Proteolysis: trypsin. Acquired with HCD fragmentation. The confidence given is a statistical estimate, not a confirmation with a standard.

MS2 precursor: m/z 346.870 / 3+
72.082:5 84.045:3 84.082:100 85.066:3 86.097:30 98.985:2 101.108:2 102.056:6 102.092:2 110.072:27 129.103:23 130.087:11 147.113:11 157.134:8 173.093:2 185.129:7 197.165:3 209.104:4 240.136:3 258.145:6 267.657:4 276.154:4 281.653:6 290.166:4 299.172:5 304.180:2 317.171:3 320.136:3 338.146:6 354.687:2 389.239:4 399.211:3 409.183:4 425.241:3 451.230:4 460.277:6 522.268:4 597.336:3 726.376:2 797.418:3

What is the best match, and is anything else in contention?
KLAEHALEK (near certain, 99%)

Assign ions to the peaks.
84.045 = immonium E-H2O, 84.082 = immonium K-NH3, 86.097 = immonium L/I, 101.108 = a1, 102.056 = immonium E, 110.072 = immonium H, 129.103 = y1-H2O, 130.087 = y1-NH3, 147.113 = y1, 157.134 = internal LA-CO, 185.129 = internal LA, 209.104 = internal HA, 258.145 = y2-H2O, 276.154 = y2, 281.653 = b5-NH3²⁺, 290.166 = b5²⁺, 299.172 = y5²⁺, 317.171 = b6-NH3²⁺, 320.136 = internal AEH-H2O, 338.146 = internal AEH, 354.687 = y6-H2O²⁺, 389.239 = y3, 399.211 = y7²⁺, 409.183 = internal AEHA, 425.241 = b4-NH3, 451.230 = internal LAEH, 460.277 = y4, 597.336 = y5, 726.376 = y6, 797.418 = y7

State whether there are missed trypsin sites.
1 altogether: after K1.

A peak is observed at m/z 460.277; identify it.
The ion y4 accounts for m/z 460.277: the last 4 residues (ALEK), charge 1+.

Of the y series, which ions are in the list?
y1, y2, y3, y4, y5, y6 and y7.